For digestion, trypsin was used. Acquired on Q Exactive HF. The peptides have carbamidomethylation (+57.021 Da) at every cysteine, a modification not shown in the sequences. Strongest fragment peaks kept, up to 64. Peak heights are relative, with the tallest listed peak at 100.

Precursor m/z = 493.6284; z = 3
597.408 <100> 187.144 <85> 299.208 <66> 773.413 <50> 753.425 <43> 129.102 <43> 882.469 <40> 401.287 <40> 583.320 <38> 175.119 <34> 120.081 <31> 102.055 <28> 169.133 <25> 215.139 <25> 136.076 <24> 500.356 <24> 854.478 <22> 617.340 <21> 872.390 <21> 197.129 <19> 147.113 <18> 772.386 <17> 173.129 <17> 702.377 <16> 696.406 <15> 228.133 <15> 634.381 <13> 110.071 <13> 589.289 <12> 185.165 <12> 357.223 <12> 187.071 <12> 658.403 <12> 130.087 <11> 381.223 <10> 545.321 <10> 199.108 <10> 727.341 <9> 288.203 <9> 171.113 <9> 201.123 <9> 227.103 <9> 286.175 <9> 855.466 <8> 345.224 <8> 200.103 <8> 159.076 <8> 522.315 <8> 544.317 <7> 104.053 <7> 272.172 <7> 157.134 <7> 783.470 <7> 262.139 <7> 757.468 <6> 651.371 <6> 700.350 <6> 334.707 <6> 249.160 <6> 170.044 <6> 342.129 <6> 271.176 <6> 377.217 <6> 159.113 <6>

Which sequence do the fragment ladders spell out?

The neutral mass of the precursor (m/z 493.6284, 3+) is 1477.863 Da.

y ions: C-terminus first, starting mass water plus a proton (19.018):
y1 175.119: +156.101 = R
y2 288.203: +113.084 = L/I
y3 401.287: +113.084 = L/I
y4 500.356: +99.069 = V
y5 597.408: +97.052 = P
y? 783.470: +186.062 = possibly W, or A + D, or E + G
Last y ion to MH+: 695.40 = an unassigned stretch

In the b series, reading runs from the N-terminus and begins at a proton (1.007):
b2 201.123: +200.116 = possibly L/I + S, or T + V
b3 357.223: +156.100 = R
b5 583.320: +226.097 = possibly E + P
b6 696.406: +113.086 = L/I
b7 753.425: +57.019 = G
b8 882.469: +129.044 = E

That gives (200.116 Da)R(226.097 Da)LGEPVLLR; these steps do not settle the rest. L = Leu or Ile.

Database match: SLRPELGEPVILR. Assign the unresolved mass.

200.116: SL, 200.116 by calculation
226.097: PE, 226.095 by calculation
The whole peptide comes to 1477.862 Da, against 1477.863 measured.

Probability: 99%
Peak assignments:
ion	m/z
y1	175.12
y2	288.20
y3	401.29
y4	500.36
y5	597.41
y5²⁺	299.21
y7	783.47
b2	201.12
b3	357.22
b5	583.32
b6	696.41
b7	753.43
b7²⁺	377.22
b8	882.47
y2-NH3	271.18
a2	173.13
a8	854.48
Imm-E	102.06